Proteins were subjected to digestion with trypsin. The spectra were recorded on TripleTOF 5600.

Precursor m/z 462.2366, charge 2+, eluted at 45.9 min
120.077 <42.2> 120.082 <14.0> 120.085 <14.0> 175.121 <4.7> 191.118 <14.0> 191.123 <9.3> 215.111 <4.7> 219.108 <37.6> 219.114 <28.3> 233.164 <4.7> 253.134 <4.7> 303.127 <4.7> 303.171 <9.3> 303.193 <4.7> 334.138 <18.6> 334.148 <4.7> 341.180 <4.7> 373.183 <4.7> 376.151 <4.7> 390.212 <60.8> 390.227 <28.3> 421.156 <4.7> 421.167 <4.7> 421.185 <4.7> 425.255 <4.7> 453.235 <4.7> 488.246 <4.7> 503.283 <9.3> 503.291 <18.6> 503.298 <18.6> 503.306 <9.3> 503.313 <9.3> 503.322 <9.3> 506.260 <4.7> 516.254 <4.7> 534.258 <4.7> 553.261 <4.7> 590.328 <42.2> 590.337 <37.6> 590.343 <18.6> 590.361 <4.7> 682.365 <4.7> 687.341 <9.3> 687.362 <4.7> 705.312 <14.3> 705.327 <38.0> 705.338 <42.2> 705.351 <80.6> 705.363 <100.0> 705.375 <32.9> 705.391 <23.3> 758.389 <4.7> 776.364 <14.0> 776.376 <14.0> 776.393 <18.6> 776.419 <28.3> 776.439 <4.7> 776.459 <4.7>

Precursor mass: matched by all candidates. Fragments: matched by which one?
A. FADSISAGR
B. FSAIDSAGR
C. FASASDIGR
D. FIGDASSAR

Which one? A, FADSISAGR.

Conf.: 0.99
Ion assignments:
y7: 705.351
y4: 390.212
y6: 590.328
b2: 219.114
b3: 334.138
y5: 503.291
y8: 776.393
F immonium: 120.082
a2: 191.118
y7-H2O: 687.341
y1: 175.121
y2-NH3: 215.111
y4-NH3: 373.183
b4: 421.167
p-H2O++: 453.235
a5: 506.260
b5-H2O: 516.254
b5: 534.258
y8-H2O: 758.389